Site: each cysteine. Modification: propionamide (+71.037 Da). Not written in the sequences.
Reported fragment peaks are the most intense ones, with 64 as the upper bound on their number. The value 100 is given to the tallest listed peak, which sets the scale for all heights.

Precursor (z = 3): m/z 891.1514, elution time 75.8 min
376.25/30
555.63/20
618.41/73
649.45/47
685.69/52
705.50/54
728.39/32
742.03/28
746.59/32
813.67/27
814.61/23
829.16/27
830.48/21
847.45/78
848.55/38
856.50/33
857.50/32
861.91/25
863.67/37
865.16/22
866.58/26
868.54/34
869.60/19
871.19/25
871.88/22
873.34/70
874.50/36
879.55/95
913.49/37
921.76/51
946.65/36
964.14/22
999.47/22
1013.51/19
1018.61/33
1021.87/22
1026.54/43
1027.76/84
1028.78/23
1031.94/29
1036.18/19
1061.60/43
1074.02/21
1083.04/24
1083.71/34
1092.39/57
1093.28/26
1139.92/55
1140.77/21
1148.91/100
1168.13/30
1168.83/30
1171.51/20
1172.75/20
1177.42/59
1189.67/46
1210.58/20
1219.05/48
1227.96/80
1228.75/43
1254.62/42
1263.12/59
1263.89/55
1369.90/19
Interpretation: KIQDEISVITLELQDVTQELGTAK, almost certain, 99%
Error: -0.1 ppm | Bonds covered: 14 of 23 | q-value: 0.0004
Fragment matches:
376.25,y4
618.41,y6
685.69,b12^2
742.03,b13^2
746.59,y7
830.48,y8-17
847.45,y8
848.55,y8 isotope
863.67,b15^2
871.19,y16-18^2
913.49,b8
946.65,y9
1026.54,b9
1027.76,b18^2
1061.60,y10
1083.04,b19-18^2
1092.39,b19^2
1148.91,b20^2
1177.42,b21^2
1189.67,y11
1227.96,b22^2
1263.12,b23^2
1369.90,b12

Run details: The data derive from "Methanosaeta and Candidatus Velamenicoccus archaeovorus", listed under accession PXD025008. Conditions of this sample: run type: fraction series; organism: Methanosaeta and Candidatus Velamenicoccus archaeovorus (enrichment culture); material: cells; medium: methanogenic medium with limonene as carbon source; fraction: gel slice 01. Protease for the digest: trypsin. The instrument was LTQ Orbitrap Velos, and the fragmentation method was CID. Fragment m/z values are accurate only to about 0.5.